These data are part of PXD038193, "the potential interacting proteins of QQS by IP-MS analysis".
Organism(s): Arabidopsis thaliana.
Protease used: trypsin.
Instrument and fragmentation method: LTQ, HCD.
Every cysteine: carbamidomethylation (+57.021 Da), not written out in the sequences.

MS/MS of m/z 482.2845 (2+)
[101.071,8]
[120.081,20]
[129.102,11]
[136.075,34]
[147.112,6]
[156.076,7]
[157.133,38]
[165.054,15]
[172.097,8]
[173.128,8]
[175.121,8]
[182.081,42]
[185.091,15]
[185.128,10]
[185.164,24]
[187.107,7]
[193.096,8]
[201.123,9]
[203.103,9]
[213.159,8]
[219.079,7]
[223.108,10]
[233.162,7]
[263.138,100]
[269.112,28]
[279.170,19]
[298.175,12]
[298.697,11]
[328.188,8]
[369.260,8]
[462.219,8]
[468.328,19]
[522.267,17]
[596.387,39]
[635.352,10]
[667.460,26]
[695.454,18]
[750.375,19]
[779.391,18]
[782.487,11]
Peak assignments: 182.081 = y1 +Y, 269.112 = y2 +S, 369.260 = b3 +RVI, 468.328 = b4 +V, 596.387 = b5 +Q, 298.697 = b5++, 695.454 = b6 +V, 782.487 = b7 +S, 667.460 = a6, 101.071 = imm. Q, 136.075 = imm. Y
Sequence: RVIVQVSY (high, 98%)
Mods: none; Formula: C44H74N12O12; Calculated monoisotopic mass: 962.5549 Da; Bonds covered: 5 of 7; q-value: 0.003; Protein match: S-adenosylmethionine synthase 4 (METK4, Q9LUT2); Measured neutral mass: 962.554 Da; Specificity: one end was not made by the enzyme; Residues the ladder does not order: R1-I3